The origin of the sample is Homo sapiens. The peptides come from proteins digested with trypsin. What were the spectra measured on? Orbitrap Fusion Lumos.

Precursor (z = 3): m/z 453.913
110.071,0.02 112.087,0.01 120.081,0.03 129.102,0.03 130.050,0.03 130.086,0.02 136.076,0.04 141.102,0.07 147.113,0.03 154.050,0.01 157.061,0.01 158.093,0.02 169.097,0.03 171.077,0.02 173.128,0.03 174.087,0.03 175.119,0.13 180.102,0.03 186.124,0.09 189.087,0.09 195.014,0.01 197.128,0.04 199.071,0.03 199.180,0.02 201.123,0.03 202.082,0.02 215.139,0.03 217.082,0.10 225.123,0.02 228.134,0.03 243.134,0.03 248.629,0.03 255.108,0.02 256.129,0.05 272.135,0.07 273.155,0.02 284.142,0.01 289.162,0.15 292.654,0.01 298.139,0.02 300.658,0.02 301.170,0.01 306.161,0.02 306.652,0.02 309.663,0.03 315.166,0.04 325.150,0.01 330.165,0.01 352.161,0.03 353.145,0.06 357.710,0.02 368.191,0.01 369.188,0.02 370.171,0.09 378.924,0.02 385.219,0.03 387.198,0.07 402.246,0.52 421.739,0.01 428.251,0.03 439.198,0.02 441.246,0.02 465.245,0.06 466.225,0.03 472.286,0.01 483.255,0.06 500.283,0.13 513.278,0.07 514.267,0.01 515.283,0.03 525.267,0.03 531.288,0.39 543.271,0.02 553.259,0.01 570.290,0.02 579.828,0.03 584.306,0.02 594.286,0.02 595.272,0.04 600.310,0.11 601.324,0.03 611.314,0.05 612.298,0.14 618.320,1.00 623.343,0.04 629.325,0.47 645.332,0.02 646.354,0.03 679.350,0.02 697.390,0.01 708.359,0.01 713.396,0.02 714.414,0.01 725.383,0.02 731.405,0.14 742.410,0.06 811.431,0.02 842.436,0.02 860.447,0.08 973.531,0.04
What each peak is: 618.320 is y5, 402.246 is y3, 629.325 is b5, 531.288 is y4, 289.162 is y2, 731.405 is y6, 612.298 is b5-NH3, 500.283 is b4, 175.119 is y1, 600.310 is y5-H2O, 217.082 is internal SE, 370.171 is b3-NH3, 189.087 is internal SE-CO, 860.447 is y7, 272.135 is y2-NH3, 387.198 is b3, 513.278 is y4-H2O, 742.410 is b6, 483.255 is b4-NH3, 611.314 is b5-H2O, 973.531 is y8, 315.166 is b5^2, 623.343 is y10^2, 579.828 is y9^2, 515.283 is internal SK[Carbamidomethyl]IE, 385.219 is y3-NH3, 174.087 is a2, 309.663 is y5^2, 215.139 is internal IE-CO, 228.134 is internal LN, 243.134 is internal IE, 428.251 is internal K[Carbamidomethyl]IE, 199.071 is internal SE-H2O, 173.128 is internal IS-CO, 201.123 is internal IS, 369.188 is b3-H2O, 842.436 is y7-H2O, 202.082 is b2, 811.431 is b7-H2O, 300.658 is y5-H2O^2, 158.093 is y1-NH3, 725.383 is b6-NH3, 306.652 is b5-NH3^2, 273.155 is internal SK[Carbamidomethyl], 306.161 is b5-H2O^2, 713.396 is y6-H2O, 225.123 is internal IE-H2O, 584.306 is b10-H2O^2, 112.087 is imm(R-NH3), 514.267 is y4-NH3, 714.414 is a6, 472.286 is a4, 330.165 is internal EIS
Suggested sequence: NSK[Carbamidomethyl]IEISELNR - 90%
Chemical formula: C56H98N18O21 | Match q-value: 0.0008 | Protein match: Keratin, type II cytoskeletal 1 (KRT1, P04264) | Location: 393-403 | Measured neutral mass: 1358.717 Da